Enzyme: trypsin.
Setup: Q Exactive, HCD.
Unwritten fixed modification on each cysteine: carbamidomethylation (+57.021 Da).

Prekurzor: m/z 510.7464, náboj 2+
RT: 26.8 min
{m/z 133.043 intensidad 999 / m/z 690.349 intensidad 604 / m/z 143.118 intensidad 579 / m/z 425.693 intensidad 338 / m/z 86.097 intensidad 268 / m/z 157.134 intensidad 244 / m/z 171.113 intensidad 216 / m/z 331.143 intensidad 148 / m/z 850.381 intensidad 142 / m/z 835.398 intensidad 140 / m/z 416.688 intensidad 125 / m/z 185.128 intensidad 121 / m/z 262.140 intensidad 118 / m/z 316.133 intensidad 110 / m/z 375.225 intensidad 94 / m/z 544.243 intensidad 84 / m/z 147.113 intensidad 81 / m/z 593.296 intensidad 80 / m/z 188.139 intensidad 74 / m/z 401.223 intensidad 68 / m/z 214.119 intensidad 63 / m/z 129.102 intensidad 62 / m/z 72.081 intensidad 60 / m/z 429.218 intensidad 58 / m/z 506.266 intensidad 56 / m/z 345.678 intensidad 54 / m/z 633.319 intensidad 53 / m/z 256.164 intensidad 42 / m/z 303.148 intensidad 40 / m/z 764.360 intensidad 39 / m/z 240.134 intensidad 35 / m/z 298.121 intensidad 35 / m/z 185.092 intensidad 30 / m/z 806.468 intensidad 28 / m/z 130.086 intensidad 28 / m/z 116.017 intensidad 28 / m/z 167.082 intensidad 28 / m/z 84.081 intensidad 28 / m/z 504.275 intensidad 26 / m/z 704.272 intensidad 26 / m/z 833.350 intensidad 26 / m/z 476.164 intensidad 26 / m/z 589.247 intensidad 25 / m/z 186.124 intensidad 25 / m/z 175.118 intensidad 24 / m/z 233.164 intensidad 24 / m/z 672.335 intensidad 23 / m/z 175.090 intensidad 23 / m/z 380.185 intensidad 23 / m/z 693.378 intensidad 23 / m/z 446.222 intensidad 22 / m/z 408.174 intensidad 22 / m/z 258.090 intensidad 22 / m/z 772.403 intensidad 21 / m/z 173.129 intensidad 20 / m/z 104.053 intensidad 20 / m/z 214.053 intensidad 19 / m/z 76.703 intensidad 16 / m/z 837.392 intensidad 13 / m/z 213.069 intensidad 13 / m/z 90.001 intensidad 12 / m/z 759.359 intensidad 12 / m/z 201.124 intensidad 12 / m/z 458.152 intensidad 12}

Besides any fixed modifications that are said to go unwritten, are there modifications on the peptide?
Modifications to report: none.

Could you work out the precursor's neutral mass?
Result 1019.478 Da; calc: (m/z − 1.00728) × 2.

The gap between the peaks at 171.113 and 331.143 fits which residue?
The two peaks differ by 160.030; this matches cysteine (C) with carbamidomethylation, residue mass 160.031.

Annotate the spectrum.
147.113: y1
262.140: y2
375.225: y3
506.266: y4
593.296: y5
690.349: y6
345.678: y6^2+
850.381: y7
425.693: y7^2+
171.113: b2
331.143: b3
759.359: b7
129.102: y1-H2O
130.086: y1-NH3
672.335: y6-H2O
833.350: y7-NH3
416.688: y7-H2O^2+
143.118: a2
303.148: a3
167.082: PS-H2O internal
185.092: PS internal
258.090: CP internal
298.121: PSM-H2O internal
316.133: PSM internal
429.218: PSMI internal
476.164: CPSM internal
544.243: PSMID internal
84.081: immonium K-NH3
86.097: immonium L/I
104.053: immonium M
133.043: immonium C(cam)

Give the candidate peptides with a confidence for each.
GLCPSMIDK (99%)

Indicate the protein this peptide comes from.
Saposin B-type domain-containing protein (PSYICH_LOCUS3014, A0A9P0G9Q4), residues 65 to 73.